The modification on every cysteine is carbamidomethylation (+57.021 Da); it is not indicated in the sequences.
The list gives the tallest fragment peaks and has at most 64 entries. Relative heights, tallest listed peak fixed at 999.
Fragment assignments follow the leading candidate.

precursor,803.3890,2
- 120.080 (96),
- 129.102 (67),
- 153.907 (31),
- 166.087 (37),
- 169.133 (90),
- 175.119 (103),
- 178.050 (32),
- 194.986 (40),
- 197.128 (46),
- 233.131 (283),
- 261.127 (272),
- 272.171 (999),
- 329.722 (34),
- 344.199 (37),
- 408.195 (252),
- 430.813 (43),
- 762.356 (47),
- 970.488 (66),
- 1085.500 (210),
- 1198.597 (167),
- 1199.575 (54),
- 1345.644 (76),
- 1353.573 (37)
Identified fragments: 175.119 (y1), 272.171 (y2), 1085.500 (y9), 1198.597 (y10), 1345.644 (y11), 261.127 (b2), 408.195 (b3), 197.128 (b2-CH4SO), 344.199 (b3-CH4SO), 233.131 (a2), 120.080 (F immonium)
Sequences that fit:
  M(+15.99)LFIDNQNINDPR	99%
PTMs: oxidation on M1
Molecular formula: C68H108N20O23S
Mass error: +1.1 ppm
Bonds covered: 5 of 12
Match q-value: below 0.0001
Taxon: Bacillus atrophaeus
Stretches of unproven order: M1-L2, D5-D11

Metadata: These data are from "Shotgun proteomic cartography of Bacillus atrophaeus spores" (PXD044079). The sample comes from Bacillus atrophaeus ATCC 9372. Sample conditions: strain: ATCC 9372; material: spores; extract: SDS-PAGE single band, trypsin digest. Enzymatic digestion was performed using trypsin. Spectra were acquired on Q Exactive HF.